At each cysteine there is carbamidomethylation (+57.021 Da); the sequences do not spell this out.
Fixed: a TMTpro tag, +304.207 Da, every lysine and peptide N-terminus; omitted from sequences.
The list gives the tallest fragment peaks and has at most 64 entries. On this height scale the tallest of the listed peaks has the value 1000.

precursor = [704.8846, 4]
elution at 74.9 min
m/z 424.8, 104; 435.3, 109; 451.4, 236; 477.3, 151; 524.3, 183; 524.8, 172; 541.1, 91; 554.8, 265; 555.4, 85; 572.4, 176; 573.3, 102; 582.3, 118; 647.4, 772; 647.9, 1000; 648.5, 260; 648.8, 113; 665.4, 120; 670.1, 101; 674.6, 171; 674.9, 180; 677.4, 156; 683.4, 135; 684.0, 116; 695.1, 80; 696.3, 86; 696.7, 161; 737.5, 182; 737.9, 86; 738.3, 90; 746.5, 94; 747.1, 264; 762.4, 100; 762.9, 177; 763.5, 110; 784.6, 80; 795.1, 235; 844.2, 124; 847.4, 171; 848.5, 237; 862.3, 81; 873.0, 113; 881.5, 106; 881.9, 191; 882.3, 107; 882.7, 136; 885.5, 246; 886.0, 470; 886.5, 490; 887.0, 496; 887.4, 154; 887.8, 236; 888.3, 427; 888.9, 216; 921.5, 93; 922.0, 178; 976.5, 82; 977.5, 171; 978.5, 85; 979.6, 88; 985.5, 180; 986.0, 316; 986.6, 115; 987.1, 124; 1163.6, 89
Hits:
1. LKGTVGEPTYDAEFQHFLR | 0.99
PTMs: only the fixed ones
Monoisotopic mass: 2815.5154 Da
Mass error: -2.2 ppm
Share of listed intensity explained: 17%
Protein: Cytoplasmic dynein 1 heavy chain 1 (DYNC1H1, Q14204)
Species: Homo sapiens
Fragment matches:
y3: 435.3
y4: 572.4
y6: 847.4
y7: 976.5
y12^2: 762.4
b7^2: 647.4
b9^2: 746.5
b11^2: 885.5
b13^2: 986.0

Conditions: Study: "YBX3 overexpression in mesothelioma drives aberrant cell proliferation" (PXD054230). In terms of species, the sample is from Homo sapiens. The sample: material: cultured cells; mixed conditions: mesothelioma patient-derived cell lines 7T, 8T, 13T and healthy primary control cells. Digestion of the proteins employed trypsin. Recorded with CID fragmentation (instrument: Orbitrap Fusion Lumos). Fragment m/z values are accurate only to about 0.5.